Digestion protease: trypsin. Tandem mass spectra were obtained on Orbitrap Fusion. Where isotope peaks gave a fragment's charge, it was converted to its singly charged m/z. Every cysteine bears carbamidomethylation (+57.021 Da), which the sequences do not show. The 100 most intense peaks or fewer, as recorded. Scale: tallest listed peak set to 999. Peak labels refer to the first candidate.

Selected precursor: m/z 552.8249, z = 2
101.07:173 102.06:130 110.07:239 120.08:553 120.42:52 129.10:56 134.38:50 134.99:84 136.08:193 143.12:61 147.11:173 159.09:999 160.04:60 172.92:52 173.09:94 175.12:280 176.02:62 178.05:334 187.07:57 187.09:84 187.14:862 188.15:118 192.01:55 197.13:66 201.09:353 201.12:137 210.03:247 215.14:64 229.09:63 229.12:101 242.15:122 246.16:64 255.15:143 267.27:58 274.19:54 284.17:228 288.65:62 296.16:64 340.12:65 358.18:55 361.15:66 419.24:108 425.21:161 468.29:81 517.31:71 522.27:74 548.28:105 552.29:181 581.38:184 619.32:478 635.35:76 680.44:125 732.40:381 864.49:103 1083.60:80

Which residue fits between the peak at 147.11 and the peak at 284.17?
That is a gap of 137.06, so it matches histidine (H) (residue mass 137.06).

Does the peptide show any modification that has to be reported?
Yes (cyclisation to pyroglutamate on the N-terminus).

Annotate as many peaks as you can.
{"101.07": "imm(Q)", "102.06": "imm(E)", "110.07": "imm(H)", "129.10": "y1-H2O+", "147.11": "y1+", "197.13": "a2+", "284.17": "y2+", "296.16": "b3+", "425.21": "b4+", "468.29": "y4+", "581.38": "y5+", "680.44": "y6+"}

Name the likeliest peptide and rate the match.
[-17.0265]-QLAEVLALHK
How sure: 99%

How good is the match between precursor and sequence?
A theoretical m/z of 552.8242 puts the error at +1.2 ppm.